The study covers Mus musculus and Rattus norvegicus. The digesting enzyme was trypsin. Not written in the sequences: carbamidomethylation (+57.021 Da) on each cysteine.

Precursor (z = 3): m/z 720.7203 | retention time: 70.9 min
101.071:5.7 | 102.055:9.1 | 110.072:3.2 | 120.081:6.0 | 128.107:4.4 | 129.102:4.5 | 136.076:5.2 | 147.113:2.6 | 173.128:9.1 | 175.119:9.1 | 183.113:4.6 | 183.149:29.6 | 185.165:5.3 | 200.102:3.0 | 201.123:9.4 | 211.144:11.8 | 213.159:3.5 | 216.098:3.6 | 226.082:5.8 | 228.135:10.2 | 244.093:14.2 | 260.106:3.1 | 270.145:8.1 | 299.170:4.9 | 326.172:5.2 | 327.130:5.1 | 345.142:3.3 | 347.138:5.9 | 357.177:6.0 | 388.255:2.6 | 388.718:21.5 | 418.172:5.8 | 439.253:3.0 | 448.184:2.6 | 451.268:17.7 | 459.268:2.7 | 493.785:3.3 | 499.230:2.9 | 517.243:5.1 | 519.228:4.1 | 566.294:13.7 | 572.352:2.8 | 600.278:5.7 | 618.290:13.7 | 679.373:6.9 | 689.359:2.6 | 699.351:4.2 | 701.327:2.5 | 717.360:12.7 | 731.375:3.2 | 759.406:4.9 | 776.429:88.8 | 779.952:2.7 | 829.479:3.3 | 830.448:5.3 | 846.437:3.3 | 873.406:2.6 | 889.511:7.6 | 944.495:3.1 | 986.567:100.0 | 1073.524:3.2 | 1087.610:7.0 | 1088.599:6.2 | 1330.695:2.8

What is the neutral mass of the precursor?
2159.139 Da, from (m/z − 1.00728) × 3.

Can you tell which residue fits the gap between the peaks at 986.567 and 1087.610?
The match is threonine (T): gap 101.043, residue mass 101.048.

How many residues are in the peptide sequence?
Its length is 19 residues.

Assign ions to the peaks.
175.119 y1 +R, 451.268 y3 +LY, 566.294 y4 +D, 679.373 y5 +I, 776.429 y6 +P, 388.718 y6^2, 889.511 y7 +L, 986.567 y8 +P, 493.785 y8^2, 1087.610 y9 +T, 1330.695 y11 +NE, 201.123 b2 +VT, 618.290 b6, 717.360 b7 +V, 830.448 b8 +I, 944.495 b9 +N, 1073.524 b10 +E, 759.406 y6-NH3, 183.113 b2-H2O, 270.145 b3-H2O, 600.278 b6-H2O, 699.351 b7-H2O, 173.128 a2, 689.359 a7, 183.149 PL-CO internal, 185.165 VI-CO internal, 200.102 QA internal, 211.144 PL internal, 213.159 VI internal, 216.098 NE-CO internal, 226.082 NE-H2O internal, 228.135 IN internal, 244.093 NE internal, 260.106 MQ internal, 299.170 QAV internal, 326.172 PID internal, 327.130 NET-H2O internal, 345.142 NET internal, 347.138 SMQ internal, 357.177 INE internal, 418.172 SMQA internal, 439.253 LPID internal, 448.184 TSMQ internal, 101.071 imm(Q), 102.055 imm(E), 136.076 imm(Y)

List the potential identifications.
VTSMQAVINETPLPIDLYR
Match probability: 99%
Close rivals: none found

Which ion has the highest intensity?
m/z 986.567 is identified as y8, representing the last 8 residues (PLPIDLYR), charge 1+.

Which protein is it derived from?
Teneurin-1 (Tenm1, Q9WTS4, Mus musculus), residues 2054 to 2072; it is shared, with other genes numbering 3.